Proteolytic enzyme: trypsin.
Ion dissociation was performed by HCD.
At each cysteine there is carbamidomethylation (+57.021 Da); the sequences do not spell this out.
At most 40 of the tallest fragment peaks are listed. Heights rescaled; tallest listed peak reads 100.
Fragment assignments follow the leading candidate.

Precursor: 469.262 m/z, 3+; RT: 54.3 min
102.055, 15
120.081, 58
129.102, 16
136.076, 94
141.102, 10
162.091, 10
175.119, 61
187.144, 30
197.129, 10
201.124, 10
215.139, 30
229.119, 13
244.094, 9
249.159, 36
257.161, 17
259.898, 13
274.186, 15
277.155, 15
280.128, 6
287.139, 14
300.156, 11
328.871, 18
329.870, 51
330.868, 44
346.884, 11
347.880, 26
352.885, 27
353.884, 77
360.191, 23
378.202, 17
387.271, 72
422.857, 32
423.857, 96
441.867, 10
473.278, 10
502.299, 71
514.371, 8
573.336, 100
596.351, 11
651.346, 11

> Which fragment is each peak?
  102.06 immonium E
  136.08 immonium Y
  175.12 y1
  187.14 int LT-CO
  197.13 int LT-H2O
  201.12 int DL-CO
  215.14 int LT
  229.12 int DL
  244.09 int EN
  249.16 a2
  257.16 y2-NH3
  274.19 y2
  277.16 b2
  300.16 int ADL
  360.19 b3-H2O
  378.20 b3
  387.27 y3
  473.28 b4-H2O
  502.30 y4
  573.34 y5

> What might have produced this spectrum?
1. YLTLENVADLVR [0.99]